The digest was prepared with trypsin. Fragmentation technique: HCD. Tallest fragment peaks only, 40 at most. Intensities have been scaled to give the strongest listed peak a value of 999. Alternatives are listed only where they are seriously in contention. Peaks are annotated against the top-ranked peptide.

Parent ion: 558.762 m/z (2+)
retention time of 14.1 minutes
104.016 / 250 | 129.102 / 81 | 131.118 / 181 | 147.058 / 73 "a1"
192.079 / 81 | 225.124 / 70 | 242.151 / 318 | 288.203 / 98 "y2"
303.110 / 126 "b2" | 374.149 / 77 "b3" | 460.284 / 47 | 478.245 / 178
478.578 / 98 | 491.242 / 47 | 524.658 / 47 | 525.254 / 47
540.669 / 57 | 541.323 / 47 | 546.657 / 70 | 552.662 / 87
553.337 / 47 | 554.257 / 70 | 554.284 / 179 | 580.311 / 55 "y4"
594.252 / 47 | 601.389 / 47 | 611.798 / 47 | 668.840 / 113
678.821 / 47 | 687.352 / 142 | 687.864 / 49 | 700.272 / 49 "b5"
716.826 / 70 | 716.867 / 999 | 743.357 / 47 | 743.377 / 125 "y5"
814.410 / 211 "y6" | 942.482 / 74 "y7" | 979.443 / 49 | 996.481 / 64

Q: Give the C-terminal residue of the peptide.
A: R (arginine).

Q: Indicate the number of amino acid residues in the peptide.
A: 8 residues in total.

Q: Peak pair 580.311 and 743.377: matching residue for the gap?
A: The step is 163.066; tyrosine (Y) has residue mass 163.063 and matches it.

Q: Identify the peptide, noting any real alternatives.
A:
1. C[+71.0371]QAYYELR [85%]

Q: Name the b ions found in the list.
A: b2, b3 and b5.

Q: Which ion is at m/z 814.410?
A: m/z 814.410 is due to y6, that is, the last 6 residues (AYYELR), charge 1+.

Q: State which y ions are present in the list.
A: y2, y4, y5, y6 and y7.